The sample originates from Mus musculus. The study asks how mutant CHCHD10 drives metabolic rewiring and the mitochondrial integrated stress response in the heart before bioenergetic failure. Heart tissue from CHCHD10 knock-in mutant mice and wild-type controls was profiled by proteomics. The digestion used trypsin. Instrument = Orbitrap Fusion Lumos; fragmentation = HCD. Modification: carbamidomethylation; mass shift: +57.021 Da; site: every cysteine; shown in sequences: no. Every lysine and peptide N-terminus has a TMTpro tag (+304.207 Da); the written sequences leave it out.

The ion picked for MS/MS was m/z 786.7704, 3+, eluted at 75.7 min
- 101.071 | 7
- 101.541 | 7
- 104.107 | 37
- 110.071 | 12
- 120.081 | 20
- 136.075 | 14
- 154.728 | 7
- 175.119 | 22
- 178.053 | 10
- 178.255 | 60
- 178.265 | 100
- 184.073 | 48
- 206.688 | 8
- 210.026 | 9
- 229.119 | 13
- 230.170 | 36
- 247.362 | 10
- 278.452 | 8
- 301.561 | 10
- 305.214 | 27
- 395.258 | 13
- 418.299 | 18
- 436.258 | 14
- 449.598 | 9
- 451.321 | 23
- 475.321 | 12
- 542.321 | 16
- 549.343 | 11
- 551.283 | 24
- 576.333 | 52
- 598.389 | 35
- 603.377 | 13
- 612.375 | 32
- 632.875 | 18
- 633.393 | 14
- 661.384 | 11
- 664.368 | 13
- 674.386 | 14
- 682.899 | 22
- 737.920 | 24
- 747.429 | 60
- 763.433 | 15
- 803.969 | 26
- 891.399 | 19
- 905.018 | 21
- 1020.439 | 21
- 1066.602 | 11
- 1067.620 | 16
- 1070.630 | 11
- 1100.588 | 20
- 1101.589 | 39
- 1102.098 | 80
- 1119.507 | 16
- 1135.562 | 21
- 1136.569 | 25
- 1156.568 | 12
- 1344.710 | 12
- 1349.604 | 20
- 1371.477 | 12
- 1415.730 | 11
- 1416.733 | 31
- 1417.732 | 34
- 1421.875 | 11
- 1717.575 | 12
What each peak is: 451.32 y_1 +K, 598.39 y_2 +F, 612.38 y_7 2+, 436.26 b_1 +M, 551.28 b_2 +D, 664.37 b_3 +L, 763.43 b_4 +V, 1135.56 b_7 +QED, 603.38 y_7-H2O 2+, 661.38 y_8-NH3 2+, 101.07 imm. Q, 120.08 imm. F, 305.21 whole tag, 1136.57 b_7 isotope
Best candidate: MDLVQEDQRDLIFK (99%)
PTMs: only the fixed ones | Molecular formula: C92[13C]14H174N22[15N]4O31S | Monoisotopic mass: 2357.2910 Da | Mass error: -0.7 ppm | Matched intensity: 20% | Bonds covered: 7 of 13 | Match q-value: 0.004 | Order taken from the database: Q5-D7, Q8-I12